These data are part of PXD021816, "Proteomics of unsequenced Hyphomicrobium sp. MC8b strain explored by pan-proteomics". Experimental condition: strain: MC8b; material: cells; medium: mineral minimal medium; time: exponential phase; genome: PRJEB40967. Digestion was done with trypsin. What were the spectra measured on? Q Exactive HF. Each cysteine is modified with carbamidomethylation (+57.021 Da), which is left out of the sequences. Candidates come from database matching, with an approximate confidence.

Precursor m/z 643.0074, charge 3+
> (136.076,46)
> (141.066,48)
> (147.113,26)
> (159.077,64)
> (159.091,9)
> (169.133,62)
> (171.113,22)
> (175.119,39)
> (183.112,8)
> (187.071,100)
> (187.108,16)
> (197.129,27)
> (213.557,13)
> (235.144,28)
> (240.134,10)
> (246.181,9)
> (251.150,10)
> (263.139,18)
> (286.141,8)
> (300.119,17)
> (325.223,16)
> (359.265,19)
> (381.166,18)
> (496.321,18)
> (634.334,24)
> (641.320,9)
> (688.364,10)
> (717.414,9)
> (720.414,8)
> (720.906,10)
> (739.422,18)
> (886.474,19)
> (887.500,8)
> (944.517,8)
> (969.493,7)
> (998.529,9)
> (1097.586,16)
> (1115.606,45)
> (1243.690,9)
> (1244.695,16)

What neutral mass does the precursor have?
1926.000 Da = 3 × (m/z − 1.00728).

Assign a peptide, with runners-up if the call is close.
GEVSDPVKTQFGWHLVK
Est. probability: 0.99

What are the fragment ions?
y_1 (147.113), y_2 (246.181), y_3 (359.265), y_4 (496.321), y_6 (739.422), y_9 (1115.606), y_10 (1243.690), y_12^2 (720.414), b_2 (187.071), b_3 (286.141), y_9-H2O (1097.586), a_2 (159.077), internal-SDP (300.119), internal-PVK (325.223), internal-GWH (381.166), Imm-W (159.091)

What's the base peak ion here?
m/z 187.071 is identified as b_2, representing the first 2 residues (GE), charge 1+.

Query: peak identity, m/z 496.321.
Peak at m/z 496.321, assigned y_4: the last 4 residues (HLVK), charge 1+.

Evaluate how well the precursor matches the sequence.
Error +0.2 ppm vs. calculated m/z 643.0073.